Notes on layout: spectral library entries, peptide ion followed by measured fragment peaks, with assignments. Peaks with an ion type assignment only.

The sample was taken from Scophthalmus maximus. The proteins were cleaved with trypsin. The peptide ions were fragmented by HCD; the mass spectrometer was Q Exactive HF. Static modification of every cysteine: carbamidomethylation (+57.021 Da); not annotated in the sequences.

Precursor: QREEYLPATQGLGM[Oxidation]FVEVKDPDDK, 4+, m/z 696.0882
(120.081 : 198) imm(F)
(129.102 : 177) y1-H2O
(136.076 : 179) imm(Y)
(141.102 : 70) int. PA-CO
(147.113 : 139) y1
(169.098 : 119) int. PA
(230.114 : 68) int. TQ
(252.136 : 75) int. PAT-H2O
(262.140 : 251) y2
(270.147 : 66) int. PAT
(353.662 : 98) b5(2+)
(396.204 : 87) b3-H2O
(398.206 : 79) int. PATQ
(410.208 : 56) b6(2+)
(458.732 : 86) b7(2+)
(474.220 : 484) y4
(543.251 : 127) b4
(544.776 : 57) b9(2+)
(589.246 : 115) y5
(654.993 : 179) y18(3+)
(655.323 : 249) y18(3+) isotope
(698.325 : 192) y12(2+)
(706.314 : 577) b5
(717.342 : 69) y6
(783.379 : 325) y14(2+)
(791.408 : 269) a6
(801.398 : 87) b6-H2O
(816.418 : 100) y7
(819.401 : 1000) b6
(838.907 : 81) y15-NH3(2+)
(839.410 : 95) y15-NH3(2+) isotope
(847.411 : 113) y15(2+)
(897.925 : 180) y16(2+)
(898.437 : 151) b7-H2O
(933.439 : 80) y17(2+)
(945.460 : 165) y8
(973.476 : 125) y18-NH3(2+)
(981.973 : 201) y18(2+)
(987.489 : 144) b8
(1044.513 : 70) y9
Confidence: near certain, 99%

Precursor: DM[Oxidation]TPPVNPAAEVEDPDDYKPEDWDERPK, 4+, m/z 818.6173
(129.102 : 166) y1-H2O
(141.102 : 82) int. PA-CO
(169.097 : 89) int. PA
(201.087 : 89) int. AE
(201.123 : 89) int. EV-CO
(229.118 : 72) int. EV
(240.134 : 95) int. PAA
(263.070 : 438) b2
(294.181 : 102) int. PPV
(300.119 : 63) b3-CH4SO
(328.114 : 80) int. DPD
(364.117 : 269) b3
(369.176 : 121) int. PAAE
(408.224 : 216) int. PPVN
(529.310 : 250) y4
(576.317 : 58) int. PPVNPA
(586.274 : 67) y9(2+)
(597.274 : 119) y14(3+)
(619.272 : 78) int. PDDYK
(657.292 : 153) b6
(731.850 : 161) y11(2+)
(753.325 : 213) b7-H2O
(771.334 : 597) b7
(789.365 : 112) y12(2+)
(830.416 : 166) y6
(834.381 : 162) y21(3+)
(886.402 : 58) y14-H2O(2+)
(895.407 : 1000) y14(2+)
(945.436 : 58) y7
(952.918 : 261) y15(2+)
(970.124 : 405) y25(3+)
(1008.437 : 122) y16-H2O(2+)
(1017.442 : 494) y16(2+)
(1066.981 : 311) y17(2+)
(1131.502 : 265) y18(2+)
(1139.505 : 83) b11
(1167.022 : 464) y19(2+)
(1171.538 : 544) y9
(1202.532 : 73) y20(2+)
(1251.063 : 111) y21(2+)
(1299.631 : 63) y10
(1462.694 : 89) y11
Confidence: near certain, 99%